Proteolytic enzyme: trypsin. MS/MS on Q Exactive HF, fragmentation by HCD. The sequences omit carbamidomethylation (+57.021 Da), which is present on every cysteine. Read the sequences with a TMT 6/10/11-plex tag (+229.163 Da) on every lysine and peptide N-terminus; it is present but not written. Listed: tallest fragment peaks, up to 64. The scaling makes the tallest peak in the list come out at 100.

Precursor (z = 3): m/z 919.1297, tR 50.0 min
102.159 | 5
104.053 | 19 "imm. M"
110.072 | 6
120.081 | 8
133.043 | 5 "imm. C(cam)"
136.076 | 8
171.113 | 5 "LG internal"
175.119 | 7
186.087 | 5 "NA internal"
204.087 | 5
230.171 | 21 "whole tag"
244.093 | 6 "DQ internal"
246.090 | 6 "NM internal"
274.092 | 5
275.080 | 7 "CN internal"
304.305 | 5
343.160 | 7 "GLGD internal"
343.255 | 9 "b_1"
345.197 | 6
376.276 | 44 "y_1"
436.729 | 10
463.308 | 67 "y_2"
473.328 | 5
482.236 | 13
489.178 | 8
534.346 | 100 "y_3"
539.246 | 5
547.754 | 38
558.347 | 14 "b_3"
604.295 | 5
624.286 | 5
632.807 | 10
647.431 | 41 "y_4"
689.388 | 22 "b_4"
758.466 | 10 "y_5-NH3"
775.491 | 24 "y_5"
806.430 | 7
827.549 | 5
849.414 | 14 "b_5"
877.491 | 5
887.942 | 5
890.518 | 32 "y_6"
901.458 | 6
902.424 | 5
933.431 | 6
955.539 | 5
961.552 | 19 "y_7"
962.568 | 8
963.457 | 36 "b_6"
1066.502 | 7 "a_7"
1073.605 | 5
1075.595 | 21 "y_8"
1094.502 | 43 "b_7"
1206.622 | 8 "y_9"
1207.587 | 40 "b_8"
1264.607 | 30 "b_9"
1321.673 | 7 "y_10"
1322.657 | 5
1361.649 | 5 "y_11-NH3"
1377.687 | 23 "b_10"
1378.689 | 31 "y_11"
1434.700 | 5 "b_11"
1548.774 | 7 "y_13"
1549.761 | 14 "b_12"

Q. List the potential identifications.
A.
1. ISQMCNMLGLGDMNADQLASK (confidence 99%)

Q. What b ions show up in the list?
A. b1, b3, b4, b5, b6, b7, b8, b9, b10, b11 and b12.

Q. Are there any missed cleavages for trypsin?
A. None present.

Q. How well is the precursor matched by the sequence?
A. Calculated m/z: 919.1266; error: +3.4 ppm.